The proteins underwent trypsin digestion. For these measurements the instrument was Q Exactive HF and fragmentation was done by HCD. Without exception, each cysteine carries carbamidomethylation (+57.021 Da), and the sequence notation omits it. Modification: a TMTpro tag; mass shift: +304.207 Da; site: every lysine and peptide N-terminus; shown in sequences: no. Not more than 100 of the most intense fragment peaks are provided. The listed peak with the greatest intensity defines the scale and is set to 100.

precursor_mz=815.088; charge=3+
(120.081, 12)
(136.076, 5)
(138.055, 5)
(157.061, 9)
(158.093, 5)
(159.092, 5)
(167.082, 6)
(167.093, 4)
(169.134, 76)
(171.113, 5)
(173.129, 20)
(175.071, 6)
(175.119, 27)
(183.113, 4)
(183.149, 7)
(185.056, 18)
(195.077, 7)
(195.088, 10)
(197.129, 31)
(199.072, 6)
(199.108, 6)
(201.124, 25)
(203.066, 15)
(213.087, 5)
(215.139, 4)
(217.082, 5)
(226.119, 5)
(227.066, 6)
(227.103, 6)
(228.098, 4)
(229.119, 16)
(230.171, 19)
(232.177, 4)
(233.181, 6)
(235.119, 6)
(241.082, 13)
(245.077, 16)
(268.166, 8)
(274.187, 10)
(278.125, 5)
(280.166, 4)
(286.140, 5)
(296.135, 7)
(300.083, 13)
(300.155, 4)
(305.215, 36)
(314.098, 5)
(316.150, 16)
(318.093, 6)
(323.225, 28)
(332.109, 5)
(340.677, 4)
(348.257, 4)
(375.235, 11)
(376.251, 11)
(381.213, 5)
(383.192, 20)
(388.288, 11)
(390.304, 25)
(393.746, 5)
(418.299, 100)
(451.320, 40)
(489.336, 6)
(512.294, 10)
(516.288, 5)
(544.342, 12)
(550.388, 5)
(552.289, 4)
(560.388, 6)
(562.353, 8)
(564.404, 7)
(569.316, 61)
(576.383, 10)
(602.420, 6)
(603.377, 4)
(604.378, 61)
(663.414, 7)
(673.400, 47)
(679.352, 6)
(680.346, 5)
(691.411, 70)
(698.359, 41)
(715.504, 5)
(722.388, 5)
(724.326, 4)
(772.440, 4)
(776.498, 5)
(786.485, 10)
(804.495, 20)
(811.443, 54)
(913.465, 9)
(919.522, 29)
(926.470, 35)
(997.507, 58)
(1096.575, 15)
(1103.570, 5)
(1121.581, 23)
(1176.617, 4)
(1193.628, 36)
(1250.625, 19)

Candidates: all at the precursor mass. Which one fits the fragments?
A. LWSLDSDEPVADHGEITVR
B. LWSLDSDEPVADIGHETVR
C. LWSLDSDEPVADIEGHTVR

C. Per candidate, the matched b and y ions number 15 for A, 16 for B and 18 for C.

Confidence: 0.99
Matched peaks: 175.119: y1, 274.187: y2, 375.235: y3, 512.294: y4, 569.316: y5, 698.359: y6, 811.443: y7, 926.470: y8, 997.507: y9, 1096.575: y10, 1193.628: y11, 418.299: b1, 604.378: b2, 691.411: b3, 804.495: b4, 919.522: b5, 1121.581: b7, 1250.625: b8, 158.093: y1-NH3, 552.289: y5-NH3, 680.346: y6-H2O, 340.677: y6-H2O 2+, 673.400: b3-H2O, 786.485: b4-H2O, 1103.570: b7-H2O, 390.304: a1, 576.383: a2, 663.414: a3, 776.498: a4, 167.093: GH-CO internal, 169.134: PV-CO internal, 171.113: VA internal, 173.129: SL-CO internal, 175.071: DS-CO internal, 183.113: SL-H2O internal, 185.056: DS-H2O internal, 195.088: GH internal, 197.129: PV internal, 199.108: EP-CO internal, 201.124: SL internal, 203.066: DS internal, 217.082: DE-CO internal, 227.066: DE-H2O internal, 227.103: EP internal, 229.119: LD internal, 245.077: DE internal, 268.166: PVA internal, 278.125: GHT-H2O internal, 286.140: VAD internal, 296.135: GHT internal, 300.083: DSD-H2O internal, 300.155: ADI internal, 314.098: SDE-H2O internal, 316.150: SLD internal, 318.093: DSD internal, 332.109: SDE internal, 383.192: PVAD internal, 159.092: imm(W), 305.215: tag ion